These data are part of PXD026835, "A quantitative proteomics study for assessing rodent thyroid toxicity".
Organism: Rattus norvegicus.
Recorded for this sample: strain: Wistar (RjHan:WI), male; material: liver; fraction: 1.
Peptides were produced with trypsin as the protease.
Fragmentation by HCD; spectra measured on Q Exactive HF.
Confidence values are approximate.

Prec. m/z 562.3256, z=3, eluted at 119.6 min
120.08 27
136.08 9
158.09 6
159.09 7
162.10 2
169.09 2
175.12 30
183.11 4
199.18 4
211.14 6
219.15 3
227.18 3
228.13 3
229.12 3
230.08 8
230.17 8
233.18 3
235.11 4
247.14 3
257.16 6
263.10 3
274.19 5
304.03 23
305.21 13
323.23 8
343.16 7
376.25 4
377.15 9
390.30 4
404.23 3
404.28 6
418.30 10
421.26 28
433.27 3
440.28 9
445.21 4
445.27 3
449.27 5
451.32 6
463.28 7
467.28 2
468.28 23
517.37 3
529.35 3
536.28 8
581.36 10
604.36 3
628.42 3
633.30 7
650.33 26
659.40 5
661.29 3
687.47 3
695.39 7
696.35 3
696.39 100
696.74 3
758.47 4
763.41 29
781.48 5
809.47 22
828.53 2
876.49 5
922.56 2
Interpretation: (+304.21)-YLDLILNDFVR (0.99)
Theoretical neutral mass: 1683.9520 Da | Precursor mass error: +1.7 ppm | Explained intensity: 73% | Bonds covered: 10 of 10 | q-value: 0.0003 | Neutral mass: 1683.955 Da
Annotation:
120.08 27 imm F
136.08 9 imm Y
158.09 6 y1-NH3
159.09 7 ?
162.10 2 ?
169.09 2 ?
175.12 30 y1
183.11 4 ?
199.18 4 internal LI-CO
211.14 6 ?
219.15 3 internal FV-CO
227.18 3 internal LI
228.13 3 internal LN
229.12 3 internal LD
230.08 8 internal ND
230.17 8 ?
233.18 3 ?
235.11 4 internal DF-CO
247.14 3 internal FV
257.16 6 y2-NH3
263.10 3 internal DF
274.19 5 y2
304.03 23 ?
305.21 13 intact tag
323.23 8 ?
343.16 7 internal LND
376.25 4 ?
377.15 9 internal NDF
390.30 4 ?
404.23 3 y3-NH3
404.28 6 ?
418.30 10 ?
421.26 28 y3
433.27 3 ?
440.28 9 a1
445.21 4 ?
445.27 3 ?
449.27 5 ?
451.32 6 ?
463.28 7 ?
467.28 2 ?
468.28 23 b1
517.37 3 ?
529.35 3 ?
536.28 8 y4
581.36 10 b2
604.36 3 ?
628.42 3 ?
633.30 7 y5-NH3
650.33 26 y5
659.40 5 ?
661.29 3 ?
687.47 3 ?
695.39 7 ?
696.35 3 ?
696.39 100 b3
696.74 3 ?
758.47 4 ?
763.41 29 y6
781.48 5 a4
809.47 22 b4
828.53 2 ?
876.49 5 y7
922.56 2 b5